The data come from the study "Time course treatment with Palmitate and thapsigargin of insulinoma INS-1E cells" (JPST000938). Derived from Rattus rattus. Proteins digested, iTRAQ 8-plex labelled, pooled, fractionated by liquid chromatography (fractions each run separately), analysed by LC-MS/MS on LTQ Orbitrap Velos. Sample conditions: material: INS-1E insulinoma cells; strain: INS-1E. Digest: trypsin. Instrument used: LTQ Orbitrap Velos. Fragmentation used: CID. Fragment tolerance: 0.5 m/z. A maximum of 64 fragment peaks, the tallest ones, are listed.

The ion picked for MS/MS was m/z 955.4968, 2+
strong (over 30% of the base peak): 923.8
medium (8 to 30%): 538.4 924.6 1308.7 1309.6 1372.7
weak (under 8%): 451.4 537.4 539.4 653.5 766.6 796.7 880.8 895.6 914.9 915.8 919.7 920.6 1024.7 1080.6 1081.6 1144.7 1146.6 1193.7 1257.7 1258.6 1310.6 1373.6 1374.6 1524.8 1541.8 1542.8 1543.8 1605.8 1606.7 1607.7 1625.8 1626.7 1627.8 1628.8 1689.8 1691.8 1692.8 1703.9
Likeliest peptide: [Acetyl]-M[Oxidation]EVQALREELDSK[iTRAQ8plex] [90%]
Modified residues: acetylation on the N-terminus, oxidation on M1 and an iTRAQ 8-plex tag on K13
Calculated mass: 1908.9769 Da
Error: +1.1 ppm
Backbone bonds with an ion: 4 of 12
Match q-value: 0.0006
From protein: Vacuolar ATPase assembly protein VMA22 (Ccdc115, F7FFC1)
Neutral mass: 1908.979 Da
Order not fixed by the main ion series: M1-E2, V3-L10
Peak assignments: 451.4 is y1, 538.4 is y2, 796.7 is y11 2+, 1257.7 is b10, 1372.7 is b11, 539.4 is y2 iso1, 1258.6 is b10 iso1, 1373.6 is b11 iso1